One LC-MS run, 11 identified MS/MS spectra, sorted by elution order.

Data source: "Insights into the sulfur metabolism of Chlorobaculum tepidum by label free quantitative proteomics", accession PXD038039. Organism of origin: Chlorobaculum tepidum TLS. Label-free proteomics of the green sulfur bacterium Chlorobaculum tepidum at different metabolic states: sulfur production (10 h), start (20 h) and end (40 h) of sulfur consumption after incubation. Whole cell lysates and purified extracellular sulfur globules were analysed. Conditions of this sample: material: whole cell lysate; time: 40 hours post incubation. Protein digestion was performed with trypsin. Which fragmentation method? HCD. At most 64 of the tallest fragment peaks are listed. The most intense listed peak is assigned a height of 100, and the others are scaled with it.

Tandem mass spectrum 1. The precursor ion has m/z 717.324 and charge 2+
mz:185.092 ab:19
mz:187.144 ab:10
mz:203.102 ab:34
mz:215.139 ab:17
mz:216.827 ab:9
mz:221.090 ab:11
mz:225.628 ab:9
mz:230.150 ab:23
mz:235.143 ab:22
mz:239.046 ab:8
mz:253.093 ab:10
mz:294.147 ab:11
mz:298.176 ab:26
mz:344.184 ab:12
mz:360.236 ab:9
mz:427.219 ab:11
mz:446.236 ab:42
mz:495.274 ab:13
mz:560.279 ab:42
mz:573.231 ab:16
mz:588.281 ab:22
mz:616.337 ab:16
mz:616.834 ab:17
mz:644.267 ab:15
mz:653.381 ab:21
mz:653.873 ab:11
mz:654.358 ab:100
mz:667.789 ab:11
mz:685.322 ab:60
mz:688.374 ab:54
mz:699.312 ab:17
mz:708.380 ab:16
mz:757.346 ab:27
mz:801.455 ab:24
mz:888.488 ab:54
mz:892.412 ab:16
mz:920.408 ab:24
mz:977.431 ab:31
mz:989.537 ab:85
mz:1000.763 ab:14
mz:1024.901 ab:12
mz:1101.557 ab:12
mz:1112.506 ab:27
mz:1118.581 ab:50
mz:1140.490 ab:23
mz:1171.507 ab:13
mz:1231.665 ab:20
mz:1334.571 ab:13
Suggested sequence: GRDEDALYGYM[+15.9949]K
Estimated confidence: very likely, 90%
Identified fragments: 230.150 y2-CH4SO; 294.147 y2; 573.231 b5; 644.267 b6; 685.322 precursor-CH4SO^2+; 757.346 b7; 892.412 a8; 920.408 b8; 977.431 b9; 1112.506 a10; 1140.490 b10
Likely co-fragmented peptide: TTLETSLKNPSSR, charge 2, m/z 717.38; its peaks: 203.102 b2; 446.236 y4; 560.279 y5; 688.374 y6; 801.455 y7; 888.488 y8; 989.537 y9; 1118.581 y10; 1231.665 y11

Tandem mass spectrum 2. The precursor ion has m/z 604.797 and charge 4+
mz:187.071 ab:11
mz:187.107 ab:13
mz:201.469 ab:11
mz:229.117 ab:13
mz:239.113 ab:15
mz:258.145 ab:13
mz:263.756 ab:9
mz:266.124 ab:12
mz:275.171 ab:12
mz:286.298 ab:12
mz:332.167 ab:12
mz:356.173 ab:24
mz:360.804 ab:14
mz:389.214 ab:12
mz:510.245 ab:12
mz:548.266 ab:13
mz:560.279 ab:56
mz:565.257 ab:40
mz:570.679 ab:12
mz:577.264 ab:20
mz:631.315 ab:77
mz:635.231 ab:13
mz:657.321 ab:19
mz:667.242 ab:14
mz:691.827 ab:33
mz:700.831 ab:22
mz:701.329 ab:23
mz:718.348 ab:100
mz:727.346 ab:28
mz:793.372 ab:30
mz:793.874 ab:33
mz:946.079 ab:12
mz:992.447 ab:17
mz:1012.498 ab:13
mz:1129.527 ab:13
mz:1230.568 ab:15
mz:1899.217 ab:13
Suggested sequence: FAHTATYEAHIASANISAGNNQK
Estimated confidence: near certain, 99%
Identified fragments: 239.113 HT internal; 258.145 y2-NH3; 275.171 y2; 356.173 b3; 389.214 y3; 510.245 b5-H2O; 560.279 y5; 565.257 b10^2+; 631.315 y6; 657.321 b12^2+; 691.827 b13-H2O^2+; 700.831 b13^2+; 701.329 b13^2+ isotope; 718.348 y7; 727.346 b14-H2O^2+; 793.372 b15^2+; 793.874 b15^2+ isotope; 992.447 b9

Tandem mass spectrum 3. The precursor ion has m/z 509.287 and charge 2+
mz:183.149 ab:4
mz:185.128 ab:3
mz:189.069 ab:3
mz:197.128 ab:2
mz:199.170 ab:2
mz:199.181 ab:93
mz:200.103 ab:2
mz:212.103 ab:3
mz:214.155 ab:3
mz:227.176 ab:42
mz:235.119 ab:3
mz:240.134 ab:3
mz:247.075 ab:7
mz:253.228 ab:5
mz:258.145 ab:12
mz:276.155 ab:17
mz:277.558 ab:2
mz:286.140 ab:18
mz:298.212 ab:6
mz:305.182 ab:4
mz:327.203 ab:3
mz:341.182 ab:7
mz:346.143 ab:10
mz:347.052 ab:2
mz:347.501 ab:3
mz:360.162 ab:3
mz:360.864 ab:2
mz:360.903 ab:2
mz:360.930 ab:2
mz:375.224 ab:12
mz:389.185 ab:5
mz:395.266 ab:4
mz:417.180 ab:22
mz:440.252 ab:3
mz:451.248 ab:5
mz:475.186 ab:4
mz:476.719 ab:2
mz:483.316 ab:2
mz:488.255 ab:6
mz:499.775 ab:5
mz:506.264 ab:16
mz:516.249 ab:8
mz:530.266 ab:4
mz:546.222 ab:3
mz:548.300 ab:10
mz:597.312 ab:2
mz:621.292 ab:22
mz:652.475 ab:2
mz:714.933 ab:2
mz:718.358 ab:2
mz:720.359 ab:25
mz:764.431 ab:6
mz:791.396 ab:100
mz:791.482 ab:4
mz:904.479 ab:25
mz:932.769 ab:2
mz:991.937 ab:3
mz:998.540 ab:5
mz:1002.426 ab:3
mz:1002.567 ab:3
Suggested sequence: LLAVDMVEK
Estimated confidence: near certain, 99%
Identified fragments: 185.128 LA internal; 199.181 a2; 227.176 b2; 247.075 DM internal; 258.145 y2-H2O; 276.155 y2; 286.140 AVD internal; 298.212 b3; 346.143 VDM internal; 360.162 MVE internal; 375.224 y3; 417.180 AVDM internal; 475.186 DMVE internal; 488.255 y4-H2O; 506.264 y4; 621.292 y5; 720.359 y6; 791.396 y7; 904.479 y8

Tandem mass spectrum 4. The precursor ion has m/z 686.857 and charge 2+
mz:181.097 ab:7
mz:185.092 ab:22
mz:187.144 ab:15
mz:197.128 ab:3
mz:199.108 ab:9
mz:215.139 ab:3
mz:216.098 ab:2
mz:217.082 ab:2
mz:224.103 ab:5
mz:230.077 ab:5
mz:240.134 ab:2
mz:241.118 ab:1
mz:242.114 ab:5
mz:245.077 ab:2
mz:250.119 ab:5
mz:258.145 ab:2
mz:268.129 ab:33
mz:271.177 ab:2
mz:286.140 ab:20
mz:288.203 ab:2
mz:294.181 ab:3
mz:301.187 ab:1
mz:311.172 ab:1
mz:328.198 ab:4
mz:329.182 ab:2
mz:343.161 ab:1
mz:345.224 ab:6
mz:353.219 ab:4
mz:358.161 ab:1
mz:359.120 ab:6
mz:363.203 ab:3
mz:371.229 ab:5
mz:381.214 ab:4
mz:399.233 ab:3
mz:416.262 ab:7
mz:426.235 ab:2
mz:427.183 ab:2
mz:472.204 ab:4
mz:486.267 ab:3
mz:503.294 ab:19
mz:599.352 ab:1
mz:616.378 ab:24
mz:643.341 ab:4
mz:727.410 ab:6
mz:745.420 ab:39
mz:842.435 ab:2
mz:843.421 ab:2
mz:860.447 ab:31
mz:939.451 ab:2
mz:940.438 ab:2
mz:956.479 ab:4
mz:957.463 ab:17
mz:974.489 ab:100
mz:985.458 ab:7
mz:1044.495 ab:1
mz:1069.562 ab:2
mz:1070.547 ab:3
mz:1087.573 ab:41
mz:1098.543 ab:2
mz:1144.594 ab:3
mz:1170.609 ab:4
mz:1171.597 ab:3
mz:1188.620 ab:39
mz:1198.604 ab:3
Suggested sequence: [-17.0265]-QSIRRM[+15.9949]NAIER
Estimated confidence: very likely, 90%
Identified fragments: 399.233 y3-H2O; 939.451 b8-NH3; 956.479 b8; 1069.562 b9; 1170.609 a10; 1198.604 b10

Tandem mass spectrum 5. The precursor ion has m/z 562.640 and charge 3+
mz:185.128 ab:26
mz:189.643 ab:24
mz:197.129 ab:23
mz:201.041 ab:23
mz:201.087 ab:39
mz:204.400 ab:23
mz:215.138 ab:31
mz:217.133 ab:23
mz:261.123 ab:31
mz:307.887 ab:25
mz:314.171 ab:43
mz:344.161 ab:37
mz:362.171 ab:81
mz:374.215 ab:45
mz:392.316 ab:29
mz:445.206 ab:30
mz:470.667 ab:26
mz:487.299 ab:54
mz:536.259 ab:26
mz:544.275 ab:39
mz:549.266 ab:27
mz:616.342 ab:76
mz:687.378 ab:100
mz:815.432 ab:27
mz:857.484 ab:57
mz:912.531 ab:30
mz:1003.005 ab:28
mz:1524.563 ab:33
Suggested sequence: ALEALETTGLAELAQR
Estimated confidence: very likely, 90%
Identified fragments: 185.128 b2; 314.171 b3; 374.215 y3; 487.299 y4; 616.342 y5; 687.378 y6; 857.484 y8

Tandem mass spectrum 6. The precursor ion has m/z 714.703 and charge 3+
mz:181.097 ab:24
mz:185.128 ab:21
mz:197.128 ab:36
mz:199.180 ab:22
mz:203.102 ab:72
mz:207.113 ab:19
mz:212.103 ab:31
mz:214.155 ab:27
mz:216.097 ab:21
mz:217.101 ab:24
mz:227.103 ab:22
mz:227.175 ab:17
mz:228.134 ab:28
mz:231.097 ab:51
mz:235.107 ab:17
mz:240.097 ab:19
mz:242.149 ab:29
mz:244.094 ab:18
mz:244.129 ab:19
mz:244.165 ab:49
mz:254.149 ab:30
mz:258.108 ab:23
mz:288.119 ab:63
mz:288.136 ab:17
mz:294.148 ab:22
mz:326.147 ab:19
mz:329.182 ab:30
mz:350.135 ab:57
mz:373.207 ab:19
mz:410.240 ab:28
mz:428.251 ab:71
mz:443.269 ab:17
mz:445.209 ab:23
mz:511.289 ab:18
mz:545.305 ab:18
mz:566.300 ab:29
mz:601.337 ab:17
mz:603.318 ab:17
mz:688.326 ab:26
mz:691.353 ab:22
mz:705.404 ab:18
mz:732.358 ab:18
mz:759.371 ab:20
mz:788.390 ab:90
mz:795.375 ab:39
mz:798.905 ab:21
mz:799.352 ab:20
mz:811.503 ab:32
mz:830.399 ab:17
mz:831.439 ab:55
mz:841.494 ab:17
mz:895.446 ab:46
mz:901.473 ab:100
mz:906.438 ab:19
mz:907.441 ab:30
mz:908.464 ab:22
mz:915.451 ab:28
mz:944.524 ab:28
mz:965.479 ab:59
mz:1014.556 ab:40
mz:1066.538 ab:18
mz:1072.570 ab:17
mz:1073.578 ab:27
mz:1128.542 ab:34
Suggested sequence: NGHLNTSALGYILNEEQIR
Estimated confidence: very likely, 90%
Identified fragments: 242.149 ALG internal; 329.182 LNT internal; 373.207 TSAL internal; 545.305 y4; 788.390 y6; 795.375 b8; 901.473 y7; 908.464 b9; 965.479 b10; 1014.556 y8; 1128.542 b11
Likely co-fragmented peptide: KDAPEFAFWDENFDPSPK, charge 3, m/z 713.99; its peaks: 244.129 b2; 244.165 y2; 428.251 y4; 688.326 b6; 759.371 b7; 906.438 b8

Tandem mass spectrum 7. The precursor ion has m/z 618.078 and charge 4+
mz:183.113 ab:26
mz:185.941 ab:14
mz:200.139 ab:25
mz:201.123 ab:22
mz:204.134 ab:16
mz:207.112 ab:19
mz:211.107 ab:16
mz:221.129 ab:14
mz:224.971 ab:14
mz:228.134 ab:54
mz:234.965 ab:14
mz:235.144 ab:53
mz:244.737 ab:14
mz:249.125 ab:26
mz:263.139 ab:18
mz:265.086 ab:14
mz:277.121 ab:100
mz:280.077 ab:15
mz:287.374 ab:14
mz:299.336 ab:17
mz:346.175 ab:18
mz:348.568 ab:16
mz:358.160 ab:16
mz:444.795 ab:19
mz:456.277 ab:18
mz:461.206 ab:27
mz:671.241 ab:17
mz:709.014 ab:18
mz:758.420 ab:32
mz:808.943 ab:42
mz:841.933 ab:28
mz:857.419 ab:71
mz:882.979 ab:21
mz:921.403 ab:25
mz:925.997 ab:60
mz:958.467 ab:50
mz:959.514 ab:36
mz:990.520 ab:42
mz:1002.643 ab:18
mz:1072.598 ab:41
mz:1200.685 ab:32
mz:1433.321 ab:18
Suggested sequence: LNYVESFTSDIKLDEADKLLR
Estimated confidence: very likely, 90%
Identified fragments: 200.139 a2; 211.107 b2-NH3; 228.134 b2; 358.160 LDE internal; 758.420 y13^2+; 808.943 y14^2+; 925.997 y16^2+; 959.514 y8; 990.520 y17^2+; 1072.598 y9; 1200.685 y10

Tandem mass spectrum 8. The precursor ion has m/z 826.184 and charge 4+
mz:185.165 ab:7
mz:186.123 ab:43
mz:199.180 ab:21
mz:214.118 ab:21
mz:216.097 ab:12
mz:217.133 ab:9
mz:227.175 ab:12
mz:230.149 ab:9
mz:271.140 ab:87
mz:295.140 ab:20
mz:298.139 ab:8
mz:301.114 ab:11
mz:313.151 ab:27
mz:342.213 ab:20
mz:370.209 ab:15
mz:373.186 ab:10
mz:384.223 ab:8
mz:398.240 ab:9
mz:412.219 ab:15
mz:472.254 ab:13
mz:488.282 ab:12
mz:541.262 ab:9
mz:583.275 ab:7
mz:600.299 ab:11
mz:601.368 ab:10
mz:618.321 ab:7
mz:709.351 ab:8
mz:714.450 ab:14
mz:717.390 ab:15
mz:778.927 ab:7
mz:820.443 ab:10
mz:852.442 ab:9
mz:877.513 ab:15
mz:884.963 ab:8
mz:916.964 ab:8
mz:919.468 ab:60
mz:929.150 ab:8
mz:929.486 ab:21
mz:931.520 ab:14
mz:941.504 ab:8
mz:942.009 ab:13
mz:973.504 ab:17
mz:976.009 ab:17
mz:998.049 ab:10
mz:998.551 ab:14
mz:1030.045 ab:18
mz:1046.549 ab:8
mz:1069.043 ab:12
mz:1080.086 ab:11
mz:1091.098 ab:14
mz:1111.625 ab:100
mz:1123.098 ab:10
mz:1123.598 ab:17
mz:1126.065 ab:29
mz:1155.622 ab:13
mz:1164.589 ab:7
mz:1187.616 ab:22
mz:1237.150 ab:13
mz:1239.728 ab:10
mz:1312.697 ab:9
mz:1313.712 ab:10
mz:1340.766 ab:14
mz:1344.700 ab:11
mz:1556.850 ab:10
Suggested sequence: GVNVFPSQVESVLLEM[+15.9949]SETKPHYLLVVDR
Estimated confidence: near certain, 99%
Identified fragments: 271.140 b3; 295.140 PSQ-H2O internal; 313.151 PSQ internal; 342.213 a4; 370.209 b4; 412.219 PSQV internal; 488.282 y4; 541.262 PSQVE internal; 601.368 y5; 714.450 y6; 778.927 y13^2+; 820.443 y14-CH4SO^2+; 852.442 y14^2+; 877.513 y7; 884.963 y15-CH4SO^2+; 916.964 y15^2+; 929.150 y24^3+; 929.486 y24^3+ isotope; 941.504 y16-CH4SO^2+; 942.009 y16-CH4SO^2+ isotope; 973.504 y16^2+; 998.049 y17-CH4SO^2+; 998.551 y17-CH4SO^2+ isotope; 1030.045 y17^2+; 1091.098 y19-CH4SO^2+; 1111.625 y9; 1123.098 y19^2+; 1123.598 y19^2+ isotope; 1155.622 y20-CH4SO^2+; 1187.616 y20^2+; 1237.150 y21^2+; 1239.728 y10; 1312.697 y23-CH4SO^2+; 1340.766 y11; 1344.700 y23^2+; 1556.850 y13

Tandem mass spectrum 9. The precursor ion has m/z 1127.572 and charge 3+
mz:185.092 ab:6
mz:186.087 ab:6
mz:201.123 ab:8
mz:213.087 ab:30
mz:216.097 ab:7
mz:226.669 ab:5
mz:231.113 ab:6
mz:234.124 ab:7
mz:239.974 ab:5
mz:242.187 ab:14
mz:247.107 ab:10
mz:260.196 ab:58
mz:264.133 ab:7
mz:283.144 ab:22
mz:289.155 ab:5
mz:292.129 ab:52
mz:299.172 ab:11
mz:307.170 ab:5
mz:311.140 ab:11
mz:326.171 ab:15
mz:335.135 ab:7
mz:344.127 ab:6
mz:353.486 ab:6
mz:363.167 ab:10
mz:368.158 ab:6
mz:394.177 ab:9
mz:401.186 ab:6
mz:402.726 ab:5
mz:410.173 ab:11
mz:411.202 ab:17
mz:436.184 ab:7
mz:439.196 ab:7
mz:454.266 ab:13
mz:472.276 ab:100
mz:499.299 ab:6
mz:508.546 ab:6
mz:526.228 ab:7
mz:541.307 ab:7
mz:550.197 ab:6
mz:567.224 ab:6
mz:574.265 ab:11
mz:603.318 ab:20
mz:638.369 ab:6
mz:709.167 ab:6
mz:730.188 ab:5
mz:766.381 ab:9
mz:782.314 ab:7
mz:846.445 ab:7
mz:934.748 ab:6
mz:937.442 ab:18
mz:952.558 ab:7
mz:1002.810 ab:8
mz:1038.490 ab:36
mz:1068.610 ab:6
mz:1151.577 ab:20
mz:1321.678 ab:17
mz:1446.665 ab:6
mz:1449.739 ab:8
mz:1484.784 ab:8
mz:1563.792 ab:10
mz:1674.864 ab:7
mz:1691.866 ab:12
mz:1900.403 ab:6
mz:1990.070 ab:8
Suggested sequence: AGYFYTNFLNSIGQIKNQGIITGNYMPDLK
Estimated confidence: very likely, 90%
Identified fragments: 185.092 PD-CO internal; 186.087 GQ internal; 201.123 SI internal; 213.087 PD internal; 216.097 TN internal; 242.187 y2-H2O; 260.196 y2; 264.133 a3; 283.144 YF-CO internal; 292.129 b3; 299.172 IGQ internal; 311.140 YF internal; 326.171 PDL internal; 335.135 GNY internal; 344.127 MPD internal; 363.167 TNF internal; 368.158 GYF internal; 411.202 a4; 436.184 TGNY internal; 439.196 b4; 454.266 y4-H2O; 472.276 y4; 526.228 FYTN internal; 603.318 y5; 766.381 y6; 846.445 y15^2+; 937.442 y8; 1038.490 y9; 1151.577 y10; 1321.678 y12; 1449.739 y13; 1563.792 y14; 1674.864 y15-NH3; 1691.866 y15; 1990.070 y18

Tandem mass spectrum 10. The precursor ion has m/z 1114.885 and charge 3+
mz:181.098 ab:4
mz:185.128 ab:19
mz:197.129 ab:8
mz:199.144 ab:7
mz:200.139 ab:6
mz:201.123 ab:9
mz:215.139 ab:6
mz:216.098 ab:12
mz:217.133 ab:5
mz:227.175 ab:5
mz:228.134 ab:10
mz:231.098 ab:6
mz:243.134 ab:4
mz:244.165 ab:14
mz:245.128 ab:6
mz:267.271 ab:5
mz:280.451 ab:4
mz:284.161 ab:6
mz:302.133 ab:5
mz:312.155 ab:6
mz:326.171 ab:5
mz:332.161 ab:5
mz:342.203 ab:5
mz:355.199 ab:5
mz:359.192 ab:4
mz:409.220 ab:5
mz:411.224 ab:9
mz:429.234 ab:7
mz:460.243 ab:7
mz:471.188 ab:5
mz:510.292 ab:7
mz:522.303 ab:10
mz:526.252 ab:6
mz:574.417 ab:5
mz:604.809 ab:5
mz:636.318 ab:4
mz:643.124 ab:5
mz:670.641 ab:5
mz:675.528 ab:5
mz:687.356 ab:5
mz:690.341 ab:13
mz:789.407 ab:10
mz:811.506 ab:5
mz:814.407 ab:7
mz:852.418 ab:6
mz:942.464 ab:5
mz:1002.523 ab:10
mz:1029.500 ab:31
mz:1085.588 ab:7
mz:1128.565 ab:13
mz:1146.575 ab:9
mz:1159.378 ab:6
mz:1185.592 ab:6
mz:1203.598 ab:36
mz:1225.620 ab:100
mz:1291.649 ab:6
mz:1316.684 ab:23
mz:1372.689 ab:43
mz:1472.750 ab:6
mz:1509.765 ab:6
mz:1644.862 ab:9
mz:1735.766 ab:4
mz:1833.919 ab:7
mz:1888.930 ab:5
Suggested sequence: ALLETEAFETEKFFTNVFPVSQYELAYR
Estimated confidence: very likely, 90%
Identified fragments: 185.128 b2; 197.129 PV internal; 215.139 LE-CO internal; 216.098 TN internal; 217.133 FP-CO internal; 227.175 LL internal; 231.098 ET internal; 243.134 LE internal; 245.128 FP internal; 284.161 PVS internal; 302.133 TEA internal; 326.171 y5^2+; 359.192 TEK internal; 409.220 y3; 510.292 b5-H2O; 522.303 y4; 604.809 y10-NH3^2+; 814.407 y6; 942.464 y7; 1029.500 y8; 1128.565 y9; 1225.620 y10; 1372.689 y11; 1833.919 y15
Likely co-fragmented peptide: VVETVTGTVGSLIDASGITNILGGSGGVVGETIDR, charge 3, m/z 1115.26; its peaks: 199.144 b2; 429.234 b4; 690.341 y6; 789.407 y7; 1002.523 y10; 1146.575 y12; 1203.598 y13; 1316.684 y14; 1644.862 y17

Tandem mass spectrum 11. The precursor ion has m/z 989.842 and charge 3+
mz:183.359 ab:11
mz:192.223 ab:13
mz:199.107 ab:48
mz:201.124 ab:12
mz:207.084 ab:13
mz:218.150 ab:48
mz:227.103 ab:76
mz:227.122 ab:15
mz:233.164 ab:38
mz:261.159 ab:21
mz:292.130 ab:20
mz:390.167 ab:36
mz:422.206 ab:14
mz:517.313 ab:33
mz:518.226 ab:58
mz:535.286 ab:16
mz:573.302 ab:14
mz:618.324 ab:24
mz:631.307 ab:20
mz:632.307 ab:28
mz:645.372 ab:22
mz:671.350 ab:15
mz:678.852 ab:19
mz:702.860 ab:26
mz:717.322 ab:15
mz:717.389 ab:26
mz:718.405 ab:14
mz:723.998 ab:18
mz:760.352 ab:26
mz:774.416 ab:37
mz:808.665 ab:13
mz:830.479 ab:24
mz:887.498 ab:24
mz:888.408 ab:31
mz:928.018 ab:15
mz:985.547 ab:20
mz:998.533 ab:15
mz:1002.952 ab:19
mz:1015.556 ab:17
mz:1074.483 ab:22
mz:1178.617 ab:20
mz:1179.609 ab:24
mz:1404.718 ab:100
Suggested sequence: LFSNGVVIDEFTGALPEYQIEQWLAK
Estimated confidence: very likely, 90%
Identified fragments: 199.107 PE-CO internal; 201.124 y2-NH3; 218.150 y2; 227.103 PE internal; 233.164 a2; 261.159 b2; 292.130 YQ internal; 390.167 PEY internal; 517.313 y4; 518.226 PEYQ internal; 618.324 b6; 631.307 PEYQI internal; 645.372 y5; 702.860 y11^2+; 717.389 b7; 760.352 PEYQIE internal; 774.416 y6; 830.479 b8; 887.498 y7; 998.533 y8-NH3; 1015.556 y8; 1178.617 y9; 1404.718 y11